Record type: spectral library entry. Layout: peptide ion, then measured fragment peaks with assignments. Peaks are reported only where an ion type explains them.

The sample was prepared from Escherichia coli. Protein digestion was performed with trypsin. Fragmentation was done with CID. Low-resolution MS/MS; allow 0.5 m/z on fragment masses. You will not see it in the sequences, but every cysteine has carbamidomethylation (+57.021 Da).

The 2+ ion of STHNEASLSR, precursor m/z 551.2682
1) 326.1 <0.04> [b3]
2) 440.1 <0.05> [b4]
3) 444.1 <0.02> [y4-H2O]
4) 457.3 <1.00> [y8 2+]
5) 462.2 <0.07> [y4]
6) 463.0 <0.01> [y4 M+1]
7) 516.2 <0.03> [y5-NH3]
8) 533.2 <0.36> [y5]
9) 534.2 <0.09> [y5 M+1]
10) 542.4 <0.32> [prec-H2O 2+]
11) 569.1 <0.07> [b5]
12) 570.1 <0.01> [b5 M+1]
13) 640.1 <0.04> [b6]
14) 662.2 <0.14> [y6]
15) 663.2 <0.03> [y6 M+1]
16) 776.3 <0.37> [y7]
17) 777.3 <0.08> [y7 M+1]
18) 840.2 <0.02> [b8]
19) 913.3 <0.05> [y8]
20) 914.4 <0.01> [y8 M+1]
Reliability: 99%

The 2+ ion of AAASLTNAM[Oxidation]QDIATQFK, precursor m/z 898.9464
1) 294.0 <0.14> [y2]
2) 497.2 <0.10> [b6-H2O]
3) 523.2 <0.33> [y4]
4) 576.1 <0.13> [y5-H2O]
5) 594.2 <0.71> [y5]
6) 595.3 <0.17> [y5 M+1]
7) 792.4 <0.23> [y14 2+]
8) 822.3 <0.34> [y7]
9) 823.4 <0.12> [y7 M+1]
10) 829.3 <0.12> [b9-H2O]
11) 830.3 <0.14> [b9-NH3]
12) 889.9 <1.00> [prec-H2O 2+]
13) 950.4 <0.29> [y8]
14) 1097.4 <0.58> [y9]
15) 1098.5 <0.15> [y9 M+1]
16) 1168.5 <0.39> [y10]
17) 1203.4 <0.36> [b12]
18) 1204.5 <0.12> [b12 M+1]
19) 1274.4 <0.18> [b13]
20) 1282.5 <0.32> [y11]
21) 1283.6 <0.23> [y11 M+1]
22) 1383.5 <0.49> [y12]
23) 1384.5 <0.21> [y12 M+1]
Reliability: 99%

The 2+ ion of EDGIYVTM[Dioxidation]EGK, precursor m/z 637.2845
1) 227.0 <0.03> [b2-H2O]
2) 302.1 <0.03> [b3]
3) 387.1 <0.08> [a4]
4) 397.1 <0.22> [b4-H2O]
5) 415.1 <0.11> [b4]
6) 416.2 <0.03> [b4 M+1]
7) 496.1 <0.09> [y4]
8) 497.1 <0.03> [y4 M+1]
9) 515.3 <0.04> [y9 2+]
10) 560.1 <0.32> [b5-H2O]
11) 561.2 <0.14> [b5-H2O M+1]
12) 578.2 <0.06> [b5]
13) 597.2 <0.68> [y5]
14) 598.1 <0.26> [y5 M+1]
15) 628.5 <0.17> [prec-H2O 2+]
16) 659.2 <0.22> [b6-H2O]
17) 660.2 <0.10> [b6-H2O M+1]
18) 677.2 <0.06> [b6]
19) 696.2 <0.34> [y6]
20) 697.2 <0.16> [y6 M+1]
21) 760.3 <0.05> [b7-H2O]
22) 761.2 <0.02> [b7-H2O M+1]
23) 859.3 <1.00> [y7]
24) 860.3 <0.64> [y7 M+1]
25) 1029.4 <0.06> [y9]
26) 1070.3 <0.02> [b9]
Reliability: 90%